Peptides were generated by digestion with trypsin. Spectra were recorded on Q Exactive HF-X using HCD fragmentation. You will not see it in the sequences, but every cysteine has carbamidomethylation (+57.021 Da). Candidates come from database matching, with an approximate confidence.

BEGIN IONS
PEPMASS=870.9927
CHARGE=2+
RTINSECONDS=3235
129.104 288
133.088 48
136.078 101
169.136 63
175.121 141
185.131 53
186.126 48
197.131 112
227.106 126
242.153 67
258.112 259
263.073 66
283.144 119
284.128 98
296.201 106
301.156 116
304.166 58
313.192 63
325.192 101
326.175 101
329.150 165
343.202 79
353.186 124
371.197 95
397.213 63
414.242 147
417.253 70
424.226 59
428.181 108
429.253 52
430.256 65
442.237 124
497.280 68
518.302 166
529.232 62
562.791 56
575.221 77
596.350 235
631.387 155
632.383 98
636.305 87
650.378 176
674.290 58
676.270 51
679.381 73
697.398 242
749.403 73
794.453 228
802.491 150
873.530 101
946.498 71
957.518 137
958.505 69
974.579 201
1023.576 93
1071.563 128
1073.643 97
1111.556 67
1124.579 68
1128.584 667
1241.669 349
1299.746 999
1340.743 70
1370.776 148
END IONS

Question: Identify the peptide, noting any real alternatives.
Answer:
* EGALAPEVTAGLSTVAVR	99%

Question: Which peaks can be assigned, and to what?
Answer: {"1299.746": "y_13", "258.112": "b_3", "974.579": "y_10", "650.378": "y_13 2+", "802.491": "y_8", "1370.776": "y_14", "414.242": "a_5", "175.121": "y_1", "442.237": "b_5", "353.186": "b_4-H2O", "873.530": "y_9", "326.175": "int(PEV)", "632.383": "y_6", "1073.643": "y_11", "371.197": "b_4", "343.202": "a_4", "242.153": "int(GAL)", "397.213": "int(APEV)", "313.192": "int(GALA)", "424.226": "b_5-H2O"}
Probably mixed in: DGKPVVTPSQDM[Oxidation]VLGNYYLTLER, charge 3, m/z 871.12; its peaks: b_3 301.156, y_2 304.166, y_3 417.253, b_5 497.280, y_4 518.302, b_6 596.350, y_5 631.387, b_7 697.398, b_8 794.453, y_7 957.518, y_8 1071.563, b_11 1124.579, y_9 1128.584, y_10 1241.669, y_11 1340.743